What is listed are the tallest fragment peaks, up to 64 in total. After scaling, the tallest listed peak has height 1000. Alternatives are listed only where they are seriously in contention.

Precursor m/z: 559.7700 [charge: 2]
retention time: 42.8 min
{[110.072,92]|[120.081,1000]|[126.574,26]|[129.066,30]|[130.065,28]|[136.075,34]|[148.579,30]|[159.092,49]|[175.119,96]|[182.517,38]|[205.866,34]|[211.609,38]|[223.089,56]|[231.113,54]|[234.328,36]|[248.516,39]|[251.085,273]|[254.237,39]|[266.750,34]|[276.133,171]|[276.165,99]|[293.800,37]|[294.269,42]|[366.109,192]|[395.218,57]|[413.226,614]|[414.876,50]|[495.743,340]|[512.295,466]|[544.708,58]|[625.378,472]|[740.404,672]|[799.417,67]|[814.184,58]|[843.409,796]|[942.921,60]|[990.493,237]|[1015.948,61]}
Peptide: AFC[Carbamidomethyl]DLVHTR
Probability correct: 90%
Elemental formula: C48H75N15O14S; Intensity explained: 54%; Protein's organism: Homo sapiens; Measured neutral mass: 1117.525 Da
Identified fragments:
- 175.12: y1
- 276.17: y2
- 413.23: y3
- 512.30: y4
- 625.38: y5
- 740.40: y6
- 395.22: y3-H2O
- 110.07: H immonium
- 120.08: F immonium

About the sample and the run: Organism of origin: Homo sapiens. Fragment ions were generated by HCD.